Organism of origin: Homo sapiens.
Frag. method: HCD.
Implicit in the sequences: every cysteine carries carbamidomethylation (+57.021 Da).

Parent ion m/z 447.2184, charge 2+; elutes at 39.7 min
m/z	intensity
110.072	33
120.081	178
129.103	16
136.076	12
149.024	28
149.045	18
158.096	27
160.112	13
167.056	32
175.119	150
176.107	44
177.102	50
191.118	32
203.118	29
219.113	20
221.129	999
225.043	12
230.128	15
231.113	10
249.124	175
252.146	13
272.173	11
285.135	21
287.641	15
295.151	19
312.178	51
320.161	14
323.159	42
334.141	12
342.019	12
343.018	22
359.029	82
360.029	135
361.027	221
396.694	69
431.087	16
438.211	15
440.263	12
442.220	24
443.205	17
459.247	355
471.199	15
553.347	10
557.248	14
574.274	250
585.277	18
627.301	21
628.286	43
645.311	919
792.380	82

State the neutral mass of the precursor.
892.422 Da [(m/z − 1.00728) × 2].

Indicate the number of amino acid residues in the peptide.
7 residues in total.

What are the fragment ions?
175.119 (y1); 312.178 (y2); 459.247 (y3); 574.274 (y4); 287.641 (y4^2); 645.311 (y5); 323.159 (y5^2); 792.380 (y6); 396.694 (y6^2); 249.124 (b2); 320.161 (b3); 295.151 (y2-NH3); 442.220 (y3-NH3); 557.248 (y4-NH3); 627.301 (y5-H2O); 628.286 (y5-NH3); 231.113 (b2-H2O); 221.129 (a2); 438.211 (prec-H2O^2); 191.118 (FA-CO internal); 219.113 (FA internal); 285.135 (FH internal); 334.141 (FAD internal); 471.199 (ADFH internal); 110.072 (H immonium); 120.081 (F immonium)

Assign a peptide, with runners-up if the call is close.
TFADFHR
Posterior probability: 0.99

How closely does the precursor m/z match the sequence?
Calculated m/z 447.2169 implies an error of +3.5 ppm.

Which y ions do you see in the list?
y1, y2, y3, y4, y5 and y6.